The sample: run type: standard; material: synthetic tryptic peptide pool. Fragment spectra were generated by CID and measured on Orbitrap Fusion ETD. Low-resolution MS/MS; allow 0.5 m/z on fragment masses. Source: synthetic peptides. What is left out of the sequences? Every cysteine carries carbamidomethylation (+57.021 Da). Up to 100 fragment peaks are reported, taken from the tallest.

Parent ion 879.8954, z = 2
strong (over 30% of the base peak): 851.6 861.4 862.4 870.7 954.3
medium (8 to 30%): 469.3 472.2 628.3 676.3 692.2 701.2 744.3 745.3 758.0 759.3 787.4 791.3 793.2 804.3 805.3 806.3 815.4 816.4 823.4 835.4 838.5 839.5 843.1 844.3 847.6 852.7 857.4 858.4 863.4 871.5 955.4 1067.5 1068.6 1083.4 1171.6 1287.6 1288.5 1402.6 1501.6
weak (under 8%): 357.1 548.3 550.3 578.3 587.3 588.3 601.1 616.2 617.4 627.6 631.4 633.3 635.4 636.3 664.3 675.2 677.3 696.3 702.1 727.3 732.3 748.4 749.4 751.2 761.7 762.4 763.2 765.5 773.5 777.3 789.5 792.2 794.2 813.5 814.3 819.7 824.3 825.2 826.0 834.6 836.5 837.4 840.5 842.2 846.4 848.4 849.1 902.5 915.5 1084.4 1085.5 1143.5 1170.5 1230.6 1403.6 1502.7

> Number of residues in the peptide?
Peptide length = 14 residues.

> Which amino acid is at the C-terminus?
That is lysine (K).

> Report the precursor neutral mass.
The expression (m/z − 1.00728) × 2 evaluates to 1757.776 Da.

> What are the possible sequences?
PCVDGYIYDQNTWK
Match probability: 99%

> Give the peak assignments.
548.3: y4+ | 676.3: y5+ | 791.3: y6+ | 954.3: y7+ | 1067.5: y8+ | 1230.6: y9+ | 1287.6: y10+ | 1402.6: y11+ | 1501.6: y12+ | 357.1: b3+ | 472.2: b4+ | 692.2: b6+ | 805.3: b7+ | 1083.4: b9+ | 787.4: b7-H2O+ | 664.3: a6+ | 870.7: precursor-H2O++ | 677.3: y5+ iso1 | 792.2: y6+ iso1 | 806.3: b7+ iso1 | 955.4: y7+ iso1 | 1068.6: y8+ iso1 | 1084.4: b9+ iso1 | 1288.5: y10+ iso1 | 1403.6: y11+ iso1 | 1502.7: y12+ iso1

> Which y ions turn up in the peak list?
y4, y5, y6, y7, y8, y9, y10, y11 and y12.